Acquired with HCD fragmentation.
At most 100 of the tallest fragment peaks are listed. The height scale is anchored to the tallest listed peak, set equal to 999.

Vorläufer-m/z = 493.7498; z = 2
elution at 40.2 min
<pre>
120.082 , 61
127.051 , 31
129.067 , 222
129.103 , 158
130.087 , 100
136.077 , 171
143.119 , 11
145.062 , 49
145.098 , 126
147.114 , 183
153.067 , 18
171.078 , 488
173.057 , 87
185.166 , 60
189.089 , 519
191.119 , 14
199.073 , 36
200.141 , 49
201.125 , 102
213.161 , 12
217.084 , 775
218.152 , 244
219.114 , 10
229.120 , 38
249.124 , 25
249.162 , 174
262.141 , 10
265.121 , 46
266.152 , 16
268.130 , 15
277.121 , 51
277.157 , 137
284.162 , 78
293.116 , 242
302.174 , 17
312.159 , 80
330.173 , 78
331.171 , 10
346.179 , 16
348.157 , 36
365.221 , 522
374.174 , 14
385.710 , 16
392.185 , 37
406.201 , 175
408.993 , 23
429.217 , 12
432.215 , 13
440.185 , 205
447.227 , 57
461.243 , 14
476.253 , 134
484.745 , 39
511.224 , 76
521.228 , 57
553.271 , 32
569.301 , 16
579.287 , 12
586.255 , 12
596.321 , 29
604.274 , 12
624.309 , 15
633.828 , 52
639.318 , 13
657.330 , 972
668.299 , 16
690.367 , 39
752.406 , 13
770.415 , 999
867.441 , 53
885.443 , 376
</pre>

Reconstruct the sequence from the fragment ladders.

The precursor is at m/z 493.7498, its charge is 2+, and its neutral mass is 985.485 Da.

y series, read from the C-terminus, beginning at water plus a proton (19.018):
y1 147.114: +128.096 = K
y2 218.152: +71.038 = A
y3 365.221: +147.069 = F
y5 657.330: +292.109 = a gap that may be E + Y (this step gives no order)
y6 770.415: +113.085 = L/I
y7 885.443: +115.028 = D
How far from the last y ion to MH+? 101.05 = T

These steps get as far as TDL[292.109 Da]FAK, leaving the gaps open. L is written for L/I.

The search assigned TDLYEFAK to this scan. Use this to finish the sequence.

YE accounts for the 292.109 gap (calc. 292.106).
The whole peptide comes to 985.476 Da, against 985.485 measured.

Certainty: 99%
Ion assignments: 120.08: imm. F, 129.10: y1-H2O, 130.09: y1-NH3, 136.08: imm. Y, 147.11: y1, 189.09: a2, 191.12: internal-FA-CO, 199.07: b2-H2O, 200.14: y2-H2O, 201.13: y2-NH3, 217.08: b2, 218.15: y2, 219.11: internal-FA, 229.12: internal-DL, 249.12: internal-EF-CO, 249.16: internal-LY-CO, 265.12: internal-YE-CO, 277.12: internal-EF, 277.16: internal-LY, 293.12: internal-YE, 302.17: a3, 312.16: b3-H2O, 348.16: internal-EFA, 365.22: y3, 385.71: y6++, 392.19: internal-DLY, 406.20: internal-LYE, 440.19: internal-YEF, 476.25: y4-H2O, 484.75: prec-H2O++, 511.22: internal-YEFA, 521.23: internal-DLYE, 553.27: internal-LYEF, 639.32: y5-H2O, 657.33: y5, 752.41: y6-H2O, 770.42: y6, 885.44: y7